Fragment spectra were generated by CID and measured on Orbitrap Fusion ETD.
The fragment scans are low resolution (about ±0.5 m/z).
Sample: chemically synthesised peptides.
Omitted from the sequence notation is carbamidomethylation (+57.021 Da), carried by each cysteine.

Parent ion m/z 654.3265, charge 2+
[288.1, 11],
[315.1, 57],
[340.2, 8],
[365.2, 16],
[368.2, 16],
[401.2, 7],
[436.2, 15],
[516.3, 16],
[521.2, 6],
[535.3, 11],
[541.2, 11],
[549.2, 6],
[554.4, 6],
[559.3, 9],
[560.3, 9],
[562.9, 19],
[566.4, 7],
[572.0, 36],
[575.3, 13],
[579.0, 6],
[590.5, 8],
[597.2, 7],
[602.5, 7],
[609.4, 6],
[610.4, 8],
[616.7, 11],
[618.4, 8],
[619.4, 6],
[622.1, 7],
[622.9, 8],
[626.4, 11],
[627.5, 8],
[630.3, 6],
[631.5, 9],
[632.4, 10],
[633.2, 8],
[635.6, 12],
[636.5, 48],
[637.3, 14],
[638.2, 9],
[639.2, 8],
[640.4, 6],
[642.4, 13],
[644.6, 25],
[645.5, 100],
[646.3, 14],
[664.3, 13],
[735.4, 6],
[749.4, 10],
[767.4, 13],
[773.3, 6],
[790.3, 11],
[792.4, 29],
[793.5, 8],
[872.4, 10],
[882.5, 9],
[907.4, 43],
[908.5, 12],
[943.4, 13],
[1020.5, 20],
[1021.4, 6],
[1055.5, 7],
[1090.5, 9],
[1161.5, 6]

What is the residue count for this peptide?
Number of residues: 13.

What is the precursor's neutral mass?
1306.638 Da, from (m/z − 1.00728) × 2.

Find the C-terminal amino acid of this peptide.
Residue: lysine (K).

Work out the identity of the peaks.
y3: 365.2
y4: 436.2
y5: 535.3
y6: 664.3
y7: 735.4
y7^2: 368.2
y8: 792.4
y9: 907.4
y10: 1020.5
y11^2: 575.3
b3: 288.1
b4: 401.2
b5: 516.3
b8: 773.3
b9: 872.4
b10: 943.4
b11: 1090.5
b12: 1161.5
y11-H2O^2: 566.4
p-H2O^2: 645.5
y8 isotope: 793.5
y9 isotope: 908.5
y10 isotope: 1021.4

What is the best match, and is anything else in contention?
SAELDGAEVAFAK
Confidence: 0.99